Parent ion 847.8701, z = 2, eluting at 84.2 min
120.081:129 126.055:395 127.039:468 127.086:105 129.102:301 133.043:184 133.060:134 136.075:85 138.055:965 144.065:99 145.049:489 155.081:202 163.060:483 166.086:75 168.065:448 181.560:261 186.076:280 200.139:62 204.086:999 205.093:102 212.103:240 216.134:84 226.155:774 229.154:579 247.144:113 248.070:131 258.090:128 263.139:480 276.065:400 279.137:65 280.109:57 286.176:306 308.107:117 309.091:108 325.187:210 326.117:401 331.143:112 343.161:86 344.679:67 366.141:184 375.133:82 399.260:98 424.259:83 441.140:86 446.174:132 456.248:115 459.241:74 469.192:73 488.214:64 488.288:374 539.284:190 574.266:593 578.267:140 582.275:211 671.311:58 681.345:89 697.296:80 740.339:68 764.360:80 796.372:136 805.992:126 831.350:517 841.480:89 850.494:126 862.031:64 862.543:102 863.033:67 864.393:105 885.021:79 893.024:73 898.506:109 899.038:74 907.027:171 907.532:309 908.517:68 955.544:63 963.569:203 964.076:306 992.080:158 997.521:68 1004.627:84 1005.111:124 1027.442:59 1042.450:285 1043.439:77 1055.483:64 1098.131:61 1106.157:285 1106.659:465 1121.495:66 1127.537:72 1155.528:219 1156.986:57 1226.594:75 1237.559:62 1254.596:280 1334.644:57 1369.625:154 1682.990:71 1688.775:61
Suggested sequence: KC(cam)GIDPC(cam)PNLVDC(cam)F, secure
Elemental formula: C71H111N19O23S3
Precursor error: -0.3 ppm
Species: Homo sapiens
Residues whose order the peaks leave open: K1-I4, P8-N9
Peak identities:
m/z 120.081: Imm-F
m/z 133.043: Imm-C(cam)
m/z 166.086: y1
m/z 308.107: y2-18
m/z 326.117: y2
m/z 441.140: y3
m/z 459.241: b4
m/z 574.266: b5
m/z 578.267: b10^2+
m/z 671.311: b6
m/z 831.350: b7
m/z 864.393: y7
m/z 1042.450: b9
m/z 1127.537: a10
m/z 1155.528: b10
m/z 1237.559: b11-17
m/z 1254.596: b11
m/z 1369.625: b12

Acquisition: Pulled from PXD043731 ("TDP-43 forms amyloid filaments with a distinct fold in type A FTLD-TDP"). Origin (species): Homo sapiens. Proteins were subjected to digestion with chymotrypsin. Recorded with HCD fragmentation (instrument: Orbitrap Eclipse).